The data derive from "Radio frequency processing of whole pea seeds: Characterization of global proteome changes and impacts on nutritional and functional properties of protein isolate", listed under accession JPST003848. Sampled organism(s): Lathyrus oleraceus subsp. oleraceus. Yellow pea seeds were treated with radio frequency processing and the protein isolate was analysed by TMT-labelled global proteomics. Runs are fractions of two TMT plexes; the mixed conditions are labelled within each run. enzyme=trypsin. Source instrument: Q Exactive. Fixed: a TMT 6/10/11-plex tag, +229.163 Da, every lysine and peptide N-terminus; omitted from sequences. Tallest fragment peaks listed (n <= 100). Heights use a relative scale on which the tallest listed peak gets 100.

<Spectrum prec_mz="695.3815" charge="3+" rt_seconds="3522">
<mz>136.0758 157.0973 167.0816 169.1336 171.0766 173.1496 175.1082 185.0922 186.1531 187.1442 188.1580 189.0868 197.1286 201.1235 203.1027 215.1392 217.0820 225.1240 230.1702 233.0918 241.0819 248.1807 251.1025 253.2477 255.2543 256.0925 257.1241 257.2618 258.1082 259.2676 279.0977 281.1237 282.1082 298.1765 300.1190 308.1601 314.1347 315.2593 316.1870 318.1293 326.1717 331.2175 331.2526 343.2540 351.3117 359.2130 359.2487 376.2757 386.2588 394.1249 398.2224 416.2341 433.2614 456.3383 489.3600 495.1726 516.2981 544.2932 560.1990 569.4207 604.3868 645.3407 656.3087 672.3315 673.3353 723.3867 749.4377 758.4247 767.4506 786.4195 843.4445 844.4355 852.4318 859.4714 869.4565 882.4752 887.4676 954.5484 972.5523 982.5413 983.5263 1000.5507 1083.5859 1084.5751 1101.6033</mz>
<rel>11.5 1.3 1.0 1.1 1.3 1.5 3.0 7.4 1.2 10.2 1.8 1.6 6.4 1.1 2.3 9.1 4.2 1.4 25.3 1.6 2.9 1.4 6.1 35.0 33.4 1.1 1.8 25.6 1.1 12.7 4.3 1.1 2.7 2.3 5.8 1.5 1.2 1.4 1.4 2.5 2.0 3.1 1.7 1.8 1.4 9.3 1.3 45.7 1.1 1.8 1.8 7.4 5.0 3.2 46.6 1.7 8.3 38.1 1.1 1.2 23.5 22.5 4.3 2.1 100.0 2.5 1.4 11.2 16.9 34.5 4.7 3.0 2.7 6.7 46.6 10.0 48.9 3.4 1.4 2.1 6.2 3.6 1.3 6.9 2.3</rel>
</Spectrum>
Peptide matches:
1. EGQEITITTDYDIK (0.99)
Modified residues: only the fixed ones
Formula: C86[13C]8H152N18[15N]2O32
Monoisotopic mass: 2083.1091 Da
Precursor mass error: +6.5 ppm
Intensity explained: 78%
Bond coverage: 13 of 13
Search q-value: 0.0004
Protein's organism: Pisum sativum
Residues the ladder does not order: none
Ions assigned: Y immonium 136.0758; int TT-CO 175.1082; int TT-H2O 185.0922; int IT-CO 187.1442; int TD-CO 189.0868; int IT-H2O 197.1286; int TT 203.1027; int IT 215.1392; int TD 217.0820; whole tag 230.1702; int DY-CO 251.1025; int QE 258.1082; int DY 279.0977; int TIT-H2O 298.1765; int TTD-H2O 300.1190; int TIT 316.1870; int TTD 318.1293; a1 331.2175; b1 359.2130; y1-NH3 359.2487; y1 376.2757; int DYD 394.1249; b2-H2O 398.2224; b2 416.2341; y2 489.3600; int TDYD 495.1726; a3 516.2981; b3 544.2932; y3 604.3868; a4 645.3407; b4-NH3 656.3087; b4 673.3353; y4-H2O 749.4377; a5 758.4247; y4 767.4506; b5 786.4195; a6 859.4714; b6-H2O 869.4565; y5 882.4752; b6 887.4676; a7 972.5523; b7-H2O 982.5413; y6 983.5263; b7 1000.5507; b8-H2O 1083.5859; y7 1084.5751; b8 1101.6033